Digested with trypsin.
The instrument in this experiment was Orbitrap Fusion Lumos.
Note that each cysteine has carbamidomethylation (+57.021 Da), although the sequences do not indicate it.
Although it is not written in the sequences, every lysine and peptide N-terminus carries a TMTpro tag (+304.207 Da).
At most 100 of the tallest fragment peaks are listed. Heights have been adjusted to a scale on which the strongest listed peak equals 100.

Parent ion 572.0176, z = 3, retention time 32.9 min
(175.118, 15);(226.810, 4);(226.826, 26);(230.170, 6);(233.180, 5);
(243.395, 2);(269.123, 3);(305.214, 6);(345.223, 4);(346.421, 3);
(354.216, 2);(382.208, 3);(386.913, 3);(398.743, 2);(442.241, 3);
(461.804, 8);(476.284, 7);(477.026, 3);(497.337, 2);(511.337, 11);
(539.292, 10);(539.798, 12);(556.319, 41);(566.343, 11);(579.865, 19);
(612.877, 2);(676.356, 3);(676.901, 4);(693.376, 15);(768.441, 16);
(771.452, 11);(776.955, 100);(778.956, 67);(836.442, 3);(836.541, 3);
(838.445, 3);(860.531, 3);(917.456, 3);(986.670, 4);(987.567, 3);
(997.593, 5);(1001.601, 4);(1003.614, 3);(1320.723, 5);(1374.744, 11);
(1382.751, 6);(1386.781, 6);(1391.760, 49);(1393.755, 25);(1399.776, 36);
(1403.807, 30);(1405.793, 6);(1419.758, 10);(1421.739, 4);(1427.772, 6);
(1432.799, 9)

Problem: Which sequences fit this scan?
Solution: GQKVHPNGIR
Estimated confidence: 0.99

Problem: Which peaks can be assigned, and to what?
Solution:
| m/z | ion |
|---|---|
| 556.319 | y5 |
| 579.865 | b5^2+ |
| 693.376 | y6 |
| 175.118 | y1 |
| 566.343 | prec-NH3^3+ |
| 511.337 | b4^2+ |
| 539.292 | y5-NH3 |
| 461.804 | b3^2+ |
| 305.214 | cleaved tag |
| 676.901 | y9^2+ |
| 345.223 | y3 |
| 442.241 | y4-NH3 |
| 676.356 | y6-NH3 |
| 382.208 | internal-PNGI |
| 269.123 | internal-PNG |
| 612.877 | y8^2+ |

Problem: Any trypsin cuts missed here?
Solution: 1: after K3.